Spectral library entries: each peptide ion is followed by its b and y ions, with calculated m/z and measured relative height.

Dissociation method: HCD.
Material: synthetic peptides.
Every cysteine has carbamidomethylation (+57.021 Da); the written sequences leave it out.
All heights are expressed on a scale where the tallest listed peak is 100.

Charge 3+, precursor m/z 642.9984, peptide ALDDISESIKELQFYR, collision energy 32
> 175.119 ... 9 <y(1)>
> 185.128 ... 42 <b(2)>
> 300.155 ... 9 <b(3)>
> 338.182 ... 6 <y(2)>
> 415.182 ... 12 <b(4)>
> 485.251 ... 11 <y(3)>
> 492.269 ... 8 <y(7)++>
> 528.266 ... 1 <b(5)>
> 548.811 ... 3 <y(8)++>
> 592.327 ... 12 <y(9)++>
> 613.309 ... 13 <y(4)>
> 615.298 ... 1 <b(6)>
> 656.848 ... 9 <y(10)++>
> 657.843 ... 3 <b(12)++>
> 700.364 ... 51 <y(11)++>
> 726.393 ... 16 <y(5)>
> 756.906 ... 24 <y(12)++>
> 814.420 ... 25 <y(13)++>
> 855.436 ... 28 <y(6)>
> 871.933 ... 100 <y(14)++>
> 928.475 ... 6 <y(15)++>
> 983.531 ... 28 <y(7)>
> 1096.615 ... 7 <y(8)>
> 1183.647 ... 13 <y(9)>
> 1312.690 ... 4 <y(10)>
> 1314.679 ... 1 <b(12)>
> 1399.722 ... 8 <y(11)>

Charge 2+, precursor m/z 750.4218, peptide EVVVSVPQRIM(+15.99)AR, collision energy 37
> 175.119 ... 48 <y(1)>
> 229.118 ... 100 <b(2)>
> 246.156 ... 12 <y(2)>
> 328.187 ... 73 <b(3)>
> 427.255 ... 12 <b(4)>
> 444.248 ... 5 <y(7)++>
> 514.287 ... 11 <b(5)>
> 537.298 ... 3 <y(9)++>
> 636.366 ... 3 <y(11)++>
> 685.900 ... 8 <y(12)++>
> 710.408 ... 8 <b(7)>
> 887.488 ... 8 <y(7)>
> 994.568 ... 3 <b(9)>
> 1073.588 ... 3 <y(9)>

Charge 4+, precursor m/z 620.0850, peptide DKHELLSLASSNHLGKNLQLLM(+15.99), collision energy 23
> 166.053 ... 53 <y(1)>
> 279.137 ... 17 <y(2)>
> 312.161 ... 6 <b(5)++>
> 368.703 ... 24 <b(6)++>
> 392.221 ... 4 <y(3)>
> 412.219 ... 11 <b(7)++>
> 468.761 ... 33 <b(8)++>
> 478.244 ... 6 <b(13)+++>
> 504.280 ... 25 <b(9)++>
> 510.231 ... 3 <b(4)>
> 515.939 ... 14 <b(14)+++>
> 547.796 ... 6 <b(10)++>
> 552.303 ... 6 <y(15)+++>
> 581.314 ... 7 <y(16)+++>
> 623.315 ... 4 <b(5)>
> 653.353 ... 7 <b(18)+++>
> 692.374 ... 8 <y(12)++>
> 696.039 ... 7 <b(19)+++>
> 716.863 ... 4 <b(13)++>
> 733.734 ... 24 <b(20)+++>
> 735.890 ... 39 <y(13)++>
> 736.399 ... 46 <b(6)>
> 745.404 ... 4 <y(20)+++>
> 771.409 ... 100 <y(14)++>
> 773.405 ... 4 <b(14)++>
> 823.431 ... 7 <b(7)>
> 827.951 ... 11 <y(15)++>
> 871.467 ... 22 <y(16)++>
> 928.009 ... 3 <y(17)++>
> 932.523 ... 8 <y(8)>

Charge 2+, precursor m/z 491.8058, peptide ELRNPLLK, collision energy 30
> 147.113 ... 65 <y(1)>
> 260.197 ... 47 <y(2)>
> 305.669 ... 38 <b(5)++>
> 362.211 ... 11 <b(6)++>
> 373.281 ... 2 <y(3)>
> 399.235 ... 6 <b(3)>
> 418.753 ... 3 <b(7)++>
> 427.285 ... 35 <y(7)++>
> 470.334 ... 7 <y(4)>
> 513.278 ... 54 <b(4)>
> 584.377 ... 3 <y(5)>
> 610.331 ... 5 <b(5)>
> 723.415 ... 100 <b(6)>
> 740.478 ... 4 <y(6)>
> 836.499 ... 75 <b(7)>

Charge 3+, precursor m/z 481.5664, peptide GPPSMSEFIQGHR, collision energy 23
> 155.081 ... 13 <b(2)>
> 175.119 ... 2 <y(1)>
> 252.134 ... 1 <b(3)>
> 369.199 ... 2 <y(3)>
> 487.246 ... 2 <y(8)++>
> 497.258 ... 4 <y(4)>
> 552.766 ... 2 <y(9)++>
> 596.282 ... 7 <y(10)++>
> 610.342 ... 1 <y(5)>
> 644.809 ... 100 <y(11)++>
> 757.410 ... 2 <y(6)>
> 833.350 ... 1 <b(8)>
> 973.485 ... 1 <y(8)>

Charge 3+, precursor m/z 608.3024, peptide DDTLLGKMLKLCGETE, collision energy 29
> 148.060 ... 100 <y(1)>
> 231.061 ... 25 <b(2)>
> 249.108 ... 66 <y(2)>
> 332.109 ... 51 <b(3)>
> 445.193 ... 31 <b(4)>
> 558.277 ... 18 <b(5)>
> 614.852 ... 3 <b(11)++>
> 615.298 ... 6 <b(6)>
> 633.315 ... 9 <y(11)++>
> 689.857 ... 20 <y(12)++>
> 694.867 ... 3 <b(12)++>
> 723.378 ... 6 <b(13)++>
> 743.393 ... 4 <b(7)>
> 746.399 ... 14 <y(13)++>
> 787.899 ... 26 <b(14)++>
> 796.923 ... 19 <y(14)++>
> 836.382 ... 4 <y(7)>
> 838.423 ... 13 <b(15)++>
> 874.434 ... 9 <b(8)>
> 949.466 ... 3 <y(8)>
> 987.518 ... 14 <b(9)>
> 1080.506 ... 3 <y(9)>

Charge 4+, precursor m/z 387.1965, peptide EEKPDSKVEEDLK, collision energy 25
> 147.113 ... 38 <y(1)>
> 188.116 ... 2 <y(3)++>
> 259.092 ... 2 <b(2)>
> 260.197 ... 100 <y(2)>
> 366.692 ... 2 <y(6)++>
> 375.224 ... 29 <y(3)>
> 387.200 ... 21 <y(10)+++>
> 429.898 ... 15 <y(11)+++>
> 430.740 ... 5 <y(7)++>
> 457.235 ... 1 <b(8)++>
> 472.912 ... 2 <y(12)+++>
> 474.256 ... 33 <y(8)++>
> 504.266 ... 11 <y(4)>
> 531.769 ... 29 <y(9)++>
> 580.296 ... 24 <y(10)++>
> 633.309 ... 10 <y(5)>
> 643.791 ... 1 <b(11)++>
> 732.377 ... 15 <y(6)>
> 947.504 ... 1 <y(8)>

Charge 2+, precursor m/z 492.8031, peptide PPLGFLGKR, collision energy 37
> 175.119 ... 37 <y(1)>
> 195.113 ... 7 <b(2)>
> 303.214 ... 2 <y(2)>
> 308.197 ... 3 <b(3)>
> 310.698 ... 1 <y(5)++>
> 339.208 ... 5 <y(6)++>
> 360.235 ... 11 <y(3)>
> 365.218 ... 2 <b(4)>
> 395.750 ... 8 <y(7)++>
> 444.277 ... 37 <y(8)++>
> 473.319 ... 13 <y(4)>
> 512.287 ... 2 <b(5)>
> 620.388 ... 10 <y(5)>
> 625.371 ... 2 <b(6)>
> 677.409 ... 100 <y(6)>
> 790.493 ... 63 <y(7)>
> 810.487 ... 2 <b(8)>
> 887.546 ... 79 <y(8)>

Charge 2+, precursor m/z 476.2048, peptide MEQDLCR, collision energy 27
> 175.119 ... 10 <y(1)>
> 261.090 ... 45 <b(2)>
> 335.150 ... 24 <y(2)>
> 346.163 ... 9 <y(5)++>
> 389.149 ... 6 <b(3)>
> 410.685 ... 1 <y(6)++>
> 448.234 ... 27 <y(3)>
> 504.176 ... 4 <b(4)>
> 563.261 ... 49 <y(4)>
> 691.319 ... 100 <y(5)>
> 820.362 ... 46 <y(6)>